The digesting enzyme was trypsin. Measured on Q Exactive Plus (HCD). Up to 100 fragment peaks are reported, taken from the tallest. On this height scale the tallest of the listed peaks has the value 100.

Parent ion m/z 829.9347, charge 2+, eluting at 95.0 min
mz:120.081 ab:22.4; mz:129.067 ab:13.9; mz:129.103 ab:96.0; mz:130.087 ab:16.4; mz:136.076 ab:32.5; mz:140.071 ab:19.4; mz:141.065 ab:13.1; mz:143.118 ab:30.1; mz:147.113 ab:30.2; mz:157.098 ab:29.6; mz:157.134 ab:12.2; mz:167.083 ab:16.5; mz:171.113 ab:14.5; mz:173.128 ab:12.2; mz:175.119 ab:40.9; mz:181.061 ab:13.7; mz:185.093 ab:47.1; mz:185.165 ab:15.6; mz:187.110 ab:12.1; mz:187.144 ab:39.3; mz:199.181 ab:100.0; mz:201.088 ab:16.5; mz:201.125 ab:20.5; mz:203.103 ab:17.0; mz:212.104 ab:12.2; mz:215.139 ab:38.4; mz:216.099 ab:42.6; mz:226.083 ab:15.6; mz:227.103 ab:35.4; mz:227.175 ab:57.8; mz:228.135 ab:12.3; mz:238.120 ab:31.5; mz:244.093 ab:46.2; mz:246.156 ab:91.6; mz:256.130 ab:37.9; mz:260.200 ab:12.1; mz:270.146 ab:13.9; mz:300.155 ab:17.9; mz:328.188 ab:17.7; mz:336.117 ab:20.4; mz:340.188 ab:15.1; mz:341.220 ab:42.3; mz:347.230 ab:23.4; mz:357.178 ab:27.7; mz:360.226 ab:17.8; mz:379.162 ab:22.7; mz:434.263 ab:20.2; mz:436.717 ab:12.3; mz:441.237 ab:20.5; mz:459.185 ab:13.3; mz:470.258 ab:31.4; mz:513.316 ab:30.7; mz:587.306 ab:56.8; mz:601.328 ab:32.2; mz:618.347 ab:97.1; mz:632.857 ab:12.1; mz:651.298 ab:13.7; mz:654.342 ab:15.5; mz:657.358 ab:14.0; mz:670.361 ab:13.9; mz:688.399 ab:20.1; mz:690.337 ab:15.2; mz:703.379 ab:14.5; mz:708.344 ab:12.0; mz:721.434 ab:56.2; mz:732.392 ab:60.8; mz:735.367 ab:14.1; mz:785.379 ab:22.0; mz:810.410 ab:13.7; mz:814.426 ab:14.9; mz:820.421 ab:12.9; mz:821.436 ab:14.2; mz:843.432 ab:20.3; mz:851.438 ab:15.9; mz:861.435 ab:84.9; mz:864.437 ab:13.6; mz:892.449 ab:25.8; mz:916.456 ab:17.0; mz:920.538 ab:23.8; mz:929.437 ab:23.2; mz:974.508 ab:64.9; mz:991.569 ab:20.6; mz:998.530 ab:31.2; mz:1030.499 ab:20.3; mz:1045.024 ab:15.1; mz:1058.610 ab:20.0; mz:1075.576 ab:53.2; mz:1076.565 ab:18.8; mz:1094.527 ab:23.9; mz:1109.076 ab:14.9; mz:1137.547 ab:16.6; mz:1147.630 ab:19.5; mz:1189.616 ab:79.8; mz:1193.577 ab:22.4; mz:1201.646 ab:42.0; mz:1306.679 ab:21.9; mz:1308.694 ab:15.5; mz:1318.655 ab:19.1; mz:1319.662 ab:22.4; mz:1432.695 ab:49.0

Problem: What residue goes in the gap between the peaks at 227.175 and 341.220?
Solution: The gap amounts to 114.045; the matching residue is asparagine (N) at residue mass 114.043.

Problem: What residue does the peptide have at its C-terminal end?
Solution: Lysine, written K.

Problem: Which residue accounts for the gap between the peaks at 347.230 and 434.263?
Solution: Taking the difference yields 87.033, in agreement with serine (S), residue mass 87.032.

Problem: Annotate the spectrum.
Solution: y1-H2O+ (129.10), y1-NH3+ (130.09), y1+ (147.11), a2+ (199.18), b2+ (227.18), y2+ (260.20), b3+ (341.22), y3+ (347.23), int(LNE) (357.18), y4+ (434.26), int(NENT) (459.19), b4+ (470.26), y6-NH3+ (601.33), y6+ (618.35), y13-NH3++ (708.34), y7+ (732.39), y8-H2O+ (843.43), y8+ (861.44), y9+ (974.51), y10+ (1075.58), y11+ (1189.62), y12+ (1318.66), y12+ M+1 (1319.66), y13+ (1432.70)

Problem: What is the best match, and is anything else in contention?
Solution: LLNENTLENPSSSLK
Certainty: very strong, 99%

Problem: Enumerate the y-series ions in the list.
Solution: y1, y2, y3, y4, y6, y7, y8, y9, y10, y11, y12 and y13.

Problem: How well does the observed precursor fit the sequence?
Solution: The theoretical value, m/z 829.9334, yields a relative error of +1.5 ppm.

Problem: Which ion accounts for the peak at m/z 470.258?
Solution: The ion observed at m/z 470.258 is b4+. It represents the first 4 residues (LLNE), charge 1+.